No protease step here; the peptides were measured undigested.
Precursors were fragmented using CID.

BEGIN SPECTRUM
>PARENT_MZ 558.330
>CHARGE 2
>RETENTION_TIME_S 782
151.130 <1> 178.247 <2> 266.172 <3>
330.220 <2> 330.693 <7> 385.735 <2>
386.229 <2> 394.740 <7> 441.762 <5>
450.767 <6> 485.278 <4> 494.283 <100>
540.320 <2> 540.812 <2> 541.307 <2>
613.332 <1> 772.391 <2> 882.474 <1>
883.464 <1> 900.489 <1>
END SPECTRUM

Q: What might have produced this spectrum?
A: VVEERIRSK
Posterior probability: 0.99

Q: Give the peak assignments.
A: y5++ = 330.220; y6-H2O++ = 385.735; y6-NH3++ = 386.229; y6++ = 394.740; b7++ = 441.762; b8++ = 485.278; b5+ = 613.332; y7-NH3+ = 900.489

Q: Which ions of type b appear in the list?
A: b5, b7 and b8.

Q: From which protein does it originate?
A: Telomere length regulation protein TEL2 homolog (TELO2, Q9Y4R8), residues 664 to 672.